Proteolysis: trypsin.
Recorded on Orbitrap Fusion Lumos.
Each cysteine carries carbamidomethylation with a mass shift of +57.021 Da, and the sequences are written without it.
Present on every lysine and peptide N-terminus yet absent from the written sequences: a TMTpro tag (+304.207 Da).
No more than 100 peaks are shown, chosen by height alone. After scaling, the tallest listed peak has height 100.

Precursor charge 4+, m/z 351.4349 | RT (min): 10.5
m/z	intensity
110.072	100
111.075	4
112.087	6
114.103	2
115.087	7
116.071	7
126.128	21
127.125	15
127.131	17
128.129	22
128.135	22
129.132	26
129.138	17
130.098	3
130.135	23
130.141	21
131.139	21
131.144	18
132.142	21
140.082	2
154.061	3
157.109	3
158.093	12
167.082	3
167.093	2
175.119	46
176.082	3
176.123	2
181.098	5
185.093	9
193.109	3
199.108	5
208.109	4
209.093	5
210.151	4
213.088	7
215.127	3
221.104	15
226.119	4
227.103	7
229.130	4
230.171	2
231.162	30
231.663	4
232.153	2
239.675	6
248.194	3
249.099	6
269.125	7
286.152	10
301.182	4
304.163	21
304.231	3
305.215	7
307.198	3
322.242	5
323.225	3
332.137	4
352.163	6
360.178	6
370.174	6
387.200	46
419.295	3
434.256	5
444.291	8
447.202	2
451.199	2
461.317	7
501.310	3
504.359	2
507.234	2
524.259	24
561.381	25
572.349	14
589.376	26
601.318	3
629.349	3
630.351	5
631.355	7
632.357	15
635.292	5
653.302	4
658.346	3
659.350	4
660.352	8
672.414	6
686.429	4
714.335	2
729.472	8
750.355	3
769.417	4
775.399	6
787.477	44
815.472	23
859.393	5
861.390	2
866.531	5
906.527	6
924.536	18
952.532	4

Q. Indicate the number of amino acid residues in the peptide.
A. Its length is 8 residues.

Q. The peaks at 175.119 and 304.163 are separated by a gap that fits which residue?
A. The interval measures 129.044 and matches glutamate (E), residue mass 129.043.

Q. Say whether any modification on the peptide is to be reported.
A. Yes, it has oxidation on M6.

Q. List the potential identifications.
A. RQPEHM[Oxidation]ER (secure, 99%)

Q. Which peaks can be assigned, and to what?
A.
* 110.07 = imm. H
* 111.08 = imm. H 13C
* 112.09 = imm. R-NH3
* 126.13 = reporter ion
* 127.13 = reporter ion
* 127.13 = reporter ion
* 128.13 = reporter ion
* 128.14 = reporter ion
* 129.13 = reporter ion
* 129.14 = reporter ion
* 130.14 = reporter ion
* 130.14 = reporter ion
* 131.14 = reporter ion
* 131.14 = reporter ion
* 132.14 = reporter ion
* 157.11 = y(1)-H2O
* 158.09 = y(1)-NH3
* 175.12 = y(1)
* 176.12 = y(1) 13C
* 199.11 = internal PE-CO
* 209.09 = internal PE-H2O
* 226.12 = internal QP
* 227.10 = internal PE
* 231.16 = b(1)^2
* 231.66 = b(1)^2 13C
* 286.15 = y(2)-H2O
* 304.16 = y(2)
* 305.22 = whole tag
* 387.20 = y(3)-CH4SO
* 451.20 = y(3)
* 461.32 = b(1)
* 524.26 = y(4)-CH4SO
* 561.38 = a(2)
* 572.35 = b(2)-NH3
* 589.38 = b(2)
* 653.30 = y(5)-CH4SO
* 686.43 = b(3)
* 750.36 = y(6)-CH4SO
* 787.48 = a(4)
* 815.47 = b(4)
* 924.54 = a(5)
* 952.53 = b(5)